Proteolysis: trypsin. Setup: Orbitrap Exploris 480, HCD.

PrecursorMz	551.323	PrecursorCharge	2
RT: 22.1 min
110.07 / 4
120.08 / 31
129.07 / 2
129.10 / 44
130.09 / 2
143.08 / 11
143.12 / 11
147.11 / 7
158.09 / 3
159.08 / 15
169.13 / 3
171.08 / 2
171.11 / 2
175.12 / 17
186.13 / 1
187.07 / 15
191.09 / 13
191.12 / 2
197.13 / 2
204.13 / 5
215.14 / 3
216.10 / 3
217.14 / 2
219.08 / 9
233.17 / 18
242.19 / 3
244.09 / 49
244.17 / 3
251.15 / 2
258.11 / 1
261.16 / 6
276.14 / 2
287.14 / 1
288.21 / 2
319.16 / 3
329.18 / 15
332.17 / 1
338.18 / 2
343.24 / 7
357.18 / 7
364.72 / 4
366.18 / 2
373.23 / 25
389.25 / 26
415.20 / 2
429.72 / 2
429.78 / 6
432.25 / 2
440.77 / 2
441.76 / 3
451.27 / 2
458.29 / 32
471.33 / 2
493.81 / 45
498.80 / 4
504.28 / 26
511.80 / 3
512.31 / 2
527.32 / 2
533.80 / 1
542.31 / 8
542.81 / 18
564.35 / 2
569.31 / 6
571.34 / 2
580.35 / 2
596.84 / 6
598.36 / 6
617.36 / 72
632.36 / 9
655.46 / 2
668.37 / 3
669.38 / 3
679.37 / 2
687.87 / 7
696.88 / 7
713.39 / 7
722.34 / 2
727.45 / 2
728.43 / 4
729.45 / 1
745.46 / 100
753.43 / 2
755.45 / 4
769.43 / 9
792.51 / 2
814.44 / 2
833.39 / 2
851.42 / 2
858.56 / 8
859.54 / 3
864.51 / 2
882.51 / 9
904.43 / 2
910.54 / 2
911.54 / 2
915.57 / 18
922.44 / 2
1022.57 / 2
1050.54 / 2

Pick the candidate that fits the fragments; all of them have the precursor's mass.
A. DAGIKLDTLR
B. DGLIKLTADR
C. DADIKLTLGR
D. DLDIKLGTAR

Candidate A. b and y ions matched: 17 for A, 3 for B, 5 for C and 2 for D.

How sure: 99%
Annotation: 129.07 internal-AG | 143.12 internal-GI-CO | 158.09 y1-NH3 | 159.08 a2 | 171.11 internal-GI | 175.12 y1 | 187.07 b2 | 197.13 internal-TL-H2O | 215.14 internal-TL | 216.10 a3 | 242.19 internal-IK | 244.09 b3 | 288.21 y2 | 329.18 a4 | 357.18 b4 | 364.72 y6-NH3++ | 373.23 y6++ | 389.25 y3 | 429.78 y7++ | 458.29 y8++ | 493.81 y9++ | 504.28 y4 | 542.81 parent-NH3++ | 580.35 b6-H2O | 598.36 b6 | 617.36 y5 | 713.39 b7 | 727.45 y6-H2O | 728.43 y6-NH3 | 745.46 y6 | 814.44 b8 | 915.57 y8
Apparently also in the isolation window: SMLTVHIDGK (2+, m/z 550.80): 147.11 y1 | 204.13 y2 | 219.08 b2 | 319.16 y3 | 332.17 b3 | 432.25 y4 | 569.31 y5 | 668.37 y6 | 769.43 y7 | 882.51 y8